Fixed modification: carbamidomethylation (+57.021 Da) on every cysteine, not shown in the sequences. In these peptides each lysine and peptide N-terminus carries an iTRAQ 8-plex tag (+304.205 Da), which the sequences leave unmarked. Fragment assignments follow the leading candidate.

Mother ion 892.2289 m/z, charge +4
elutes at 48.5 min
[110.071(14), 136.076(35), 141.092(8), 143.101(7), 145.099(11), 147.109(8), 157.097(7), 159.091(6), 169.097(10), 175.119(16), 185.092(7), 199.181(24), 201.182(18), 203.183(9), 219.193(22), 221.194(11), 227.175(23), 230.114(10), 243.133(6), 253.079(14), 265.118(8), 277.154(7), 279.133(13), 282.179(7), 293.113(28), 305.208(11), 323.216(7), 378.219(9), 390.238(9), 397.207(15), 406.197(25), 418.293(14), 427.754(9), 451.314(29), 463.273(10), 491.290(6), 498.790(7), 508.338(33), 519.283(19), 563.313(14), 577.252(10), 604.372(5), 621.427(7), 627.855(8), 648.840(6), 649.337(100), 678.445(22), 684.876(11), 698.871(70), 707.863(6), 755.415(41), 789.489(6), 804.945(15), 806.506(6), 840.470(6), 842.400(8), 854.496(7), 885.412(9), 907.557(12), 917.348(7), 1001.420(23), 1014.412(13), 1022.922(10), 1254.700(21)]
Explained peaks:
m/z 649.337: b(10)²⁺
m/z 698.871: b(11)²⁺
m/z 755.415: b(12)²⁺
m/z 136.076: imm Y
m/z 508.338: y(2)
m/z 451.314: y(1)
m/z 678.445: y(4)
m/z 1254.700: y(9)
m/z 804.945: b(13)²⁺
m/z 563.313: b(8)²⁺
m/z 418.293: b(1)
m/z 110.071: imm H
m/z 907.557: y(6)
m/z 463.273: b(6)²⁺
m/z 230.114: TQ internal
m/z 378.219: b(4)²⁺
m/z 427.754: b(5)²⁺
m/z 265.118: YT internal
m/z 627.855: y(9)²⁺
m/z 498.790: b(7)²⁺
m/z 185.092: PS internal
m/z 157.097: PS-CO internal
m/z 621.427: y(3)
m/z 854.496: b(5)
m/z 806.506: y(5)
m/z 789.489: y(5)-NH3
m/z 840.470: b(14)²⁺
m/z 707.863: y(10)²⁺
Likeliest peptide: IAHEVAAEGDVLVAGSVTQCPSYTQGLGK - almost certain, 99%
Modifications: only the fixed ones; Molecular formula: C141[13C]14H253N41[15N]2O50S; Mass error: +4.4 ppm; Cleavages seen: 19 of 28; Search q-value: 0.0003; From protein: Betaine--homocysteine S-methyltransferase 1 (C7M84_007059, A0A3R7QCH8); Location: 137-165; Protein's organism: Penaeus vannamei; Precursor neutral mass: 3564.886 Da

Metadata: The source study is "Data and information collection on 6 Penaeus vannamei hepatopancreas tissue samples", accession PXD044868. The sample was sourced from Penaeus vannamei. Hepatopancreas protein extraction, iTRAQ labelling of pooled subgroups (3 per group), LC-MS/MS on a Q Exactive HF. The sample: material: hepatopancreas; treatment: white spot syndrome virus infection; time: 12 h post infection. The sample was digested using trypsin. Instrument = Q Exactive HF.